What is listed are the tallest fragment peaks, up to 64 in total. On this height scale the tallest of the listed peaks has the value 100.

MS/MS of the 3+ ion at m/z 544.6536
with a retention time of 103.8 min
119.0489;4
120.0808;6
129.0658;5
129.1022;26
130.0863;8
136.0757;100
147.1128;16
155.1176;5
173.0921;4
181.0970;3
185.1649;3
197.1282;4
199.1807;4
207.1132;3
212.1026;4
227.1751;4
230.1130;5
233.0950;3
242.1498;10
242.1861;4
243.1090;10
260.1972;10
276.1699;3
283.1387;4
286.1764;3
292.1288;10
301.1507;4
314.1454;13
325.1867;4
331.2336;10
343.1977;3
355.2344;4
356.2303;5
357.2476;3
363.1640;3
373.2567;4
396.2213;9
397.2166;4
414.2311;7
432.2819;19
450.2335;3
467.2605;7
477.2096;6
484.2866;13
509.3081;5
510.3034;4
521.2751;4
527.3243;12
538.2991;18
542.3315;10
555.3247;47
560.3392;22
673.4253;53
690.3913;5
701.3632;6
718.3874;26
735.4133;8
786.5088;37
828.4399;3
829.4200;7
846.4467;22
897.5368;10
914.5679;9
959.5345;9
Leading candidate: KLNQAYQILQTALK
Confidence in the match: toss-up
Other candidates: KINQAYQILQTALK - toss-up
The I/L forms fit the peaks equally well.
Neutral mass: 1630.939 Da
Annotated peaks for the leading candidate: 129.10 y(1)-18 | 130.09 y(1)-17 | 136.08 Imm-Y | 147.11 y(1) | 173.09 int TA | 199.18 int IL-28 | 212.10 int QT-18 | 227.18 int IL | 230.11 int QT | 242.15 int QI | 242.19 b(2) | 243.11 int NQ | 260.20 y(2) | 283.14 int QTA-18 | 286.18 int TAL | 292.13 int YQ | 301.15 int QTA | 314.15 int NQA | 325.19 int LQT-18 | 331.23 y(3) | 343.20 int LQT | 355.23 int QIL | 356.23 b(3) | 363.16 int QAY | 432.28 y(4) | 467.26 b(4)-17 | 477.21 int NQAY | 484.29 b(4) | 538.30 b(5)-17 | 542.33 y(5)-18 | 555.32 b(5) | 560.34 y(5) | 673.43 y(6) | 690.39 a(6) | 701.36 b(6)-17 | 718.39 b(6) | 786.51 y(7) | 828.44 b(7)-18 | 829.42 b(7)-17 | 846.45 b(7) | 897.54 y(8)-17 | 914.57 y(8) | 959.53 b(8)

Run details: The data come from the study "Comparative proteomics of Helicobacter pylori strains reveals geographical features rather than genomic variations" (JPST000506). Experimental condition: organism: Helicobacter pylori. Proteins were proteolysed with trypsin.